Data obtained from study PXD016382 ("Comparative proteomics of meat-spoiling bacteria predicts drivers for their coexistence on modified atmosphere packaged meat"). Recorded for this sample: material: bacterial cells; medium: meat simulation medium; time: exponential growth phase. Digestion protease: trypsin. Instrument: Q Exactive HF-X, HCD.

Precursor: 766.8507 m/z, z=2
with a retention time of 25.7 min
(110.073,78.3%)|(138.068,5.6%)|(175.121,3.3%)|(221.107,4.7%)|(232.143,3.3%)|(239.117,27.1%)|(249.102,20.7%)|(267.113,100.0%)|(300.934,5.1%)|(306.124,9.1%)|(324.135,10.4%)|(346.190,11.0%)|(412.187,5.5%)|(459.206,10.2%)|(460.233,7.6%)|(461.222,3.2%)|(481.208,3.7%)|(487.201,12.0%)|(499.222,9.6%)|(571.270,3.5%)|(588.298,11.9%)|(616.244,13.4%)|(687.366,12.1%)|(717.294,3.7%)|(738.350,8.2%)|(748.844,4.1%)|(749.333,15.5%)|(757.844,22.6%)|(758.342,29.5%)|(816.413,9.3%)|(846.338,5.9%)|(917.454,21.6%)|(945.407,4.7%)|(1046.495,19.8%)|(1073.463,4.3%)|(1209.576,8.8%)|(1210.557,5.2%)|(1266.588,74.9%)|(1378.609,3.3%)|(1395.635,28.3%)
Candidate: HEGYETEVQNNGR, secure
Modified residues: none | Precursor mass error: +14.1 ppm | Intensity explained: 89% | Cleavages seen: 12 of 12 | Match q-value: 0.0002 | Order not shown by the fragments: none
Annotation: {"b(2)": 267.113, "immonium H": 110.073, "y(11)": 1266.588, "p-NH3++": 758.342, "y(12)": 1395.635, "a(2)": 239.117, "p-H2O++": 757.844, "y(8)": 917.454, "b(2)-H2O": 249.102, "y(9)": 1046.495, "b(5)": 616.244, "y(6)": 687.366, "b(4)": 487.201, "y(5)": 588.298, "y(3)": 346.190, "b(3)": 324.135, "a(4)": 459.206, "y(7)": 816.413, "b(3)-H2O": 306.124, "y(10)": 1209.576, "y(4)": 460.233, "b(7)": 846.338, "b(8)": 945.407, "b(9)": 1073.463, "b(6)": 717.294, "y(5)-NH3": 571.270, "y(1)": 175.121, "y(2)": 232.143, "y(12)-NH3": 1378.609}